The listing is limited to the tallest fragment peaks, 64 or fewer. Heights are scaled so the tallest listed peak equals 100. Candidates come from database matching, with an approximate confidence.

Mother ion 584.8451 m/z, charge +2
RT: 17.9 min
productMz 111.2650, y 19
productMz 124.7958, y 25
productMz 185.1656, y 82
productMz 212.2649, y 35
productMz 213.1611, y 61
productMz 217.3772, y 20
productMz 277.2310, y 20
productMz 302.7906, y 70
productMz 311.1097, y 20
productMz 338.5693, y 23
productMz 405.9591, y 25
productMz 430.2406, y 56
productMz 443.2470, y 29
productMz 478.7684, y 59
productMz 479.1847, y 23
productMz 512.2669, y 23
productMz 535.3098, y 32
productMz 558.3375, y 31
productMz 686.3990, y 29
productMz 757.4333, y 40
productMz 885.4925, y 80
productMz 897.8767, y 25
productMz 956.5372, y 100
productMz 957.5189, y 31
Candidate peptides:
  VLAGAAQKPASR, probability 99%
PTMs: none; Formula: C50H89N17O15; Theoretical neutral mass: 1167.6724 Da; Share of listed intensity explained: 63%; Bonds covered: 7 of 11; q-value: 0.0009; Order not fixed by the main ion series: G4-A5, P9-R12
Assigned peaks:
productMz 111.2650, y 19, assignment ?
productMz 124.7958, y 25, assignment ?
productMz 185.1656, y 82, assignment a2
productMz 212.2649, y 35, assignment ?
productMz 213.1611, y 61, assignment b2
productMz 217.3772, y 20, assignment ?
productMz 277.2310, y 20, assignment ?
productMz 302.7906, y 70, assignment ?
productMz 311.1097, y 20, assignment ?
productMz 338.5693, y 23, assignment ?
productMz 405.9591, y 25, assignment ?
productMz 430.2406, y 56, assignment y4
productMz 443.2470, y 29, assignment y9^2
productMz 478.7684, y 59, assignment y10^2
productMz 479.1847, y 23, assignment ?
productMz 512.2669, y 23, assignment ?
productMz 535.3098, y 32, assignment y11^2
productMz 558.3375, y 31, assignment y5
productMz 686.3990, y 29, assignment y6
productMz 757.4333, y 40, assignment y7
productMz 885.4925, y 80, assignment y9
productMz 897.8767, y 25, assignment ?
productMz 956.5372, y 100, assignment y10
productMz 957.5189, y 31, assignment ?

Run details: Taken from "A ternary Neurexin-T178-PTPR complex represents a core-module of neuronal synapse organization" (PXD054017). The study's record names Mus musculus and Rattus norvegicus. Protein digestion was performed with trypsin. Spectra were acquired by HCD fragmentation.